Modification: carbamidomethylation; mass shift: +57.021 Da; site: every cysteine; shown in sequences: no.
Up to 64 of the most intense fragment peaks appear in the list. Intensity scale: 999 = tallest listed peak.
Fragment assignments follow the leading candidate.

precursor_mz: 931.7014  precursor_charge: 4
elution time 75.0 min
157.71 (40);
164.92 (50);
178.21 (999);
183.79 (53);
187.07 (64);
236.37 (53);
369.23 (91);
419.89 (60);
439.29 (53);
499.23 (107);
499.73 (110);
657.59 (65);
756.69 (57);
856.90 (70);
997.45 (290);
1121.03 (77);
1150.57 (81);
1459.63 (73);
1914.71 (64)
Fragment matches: 369.23: y3, 997.45: y9, 499.23: y9^2+, 1459.63: y13, 187.07: b2, 499.73: y9^2+ 13C
Best match: GELGAGTASILSCRPLK[GG]GEPGVGFEEPGENCAPPR (60%); alternatively other (40%)
Neutral mass: 3722.776 Da

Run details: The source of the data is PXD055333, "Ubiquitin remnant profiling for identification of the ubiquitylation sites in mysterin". Biological source: Homo sapiens. Conditions of this sample: strain: HEK293T; material: cells; genotype: mysterin ATPase mutant (K2426A/K2775A) overexpression; extract: K-ε-GG ubiquitin remnant peptide enrichment. Digest: trypsin. Precursors were fragmented using HCD; instrument: Orbitrap Fusion Lumos.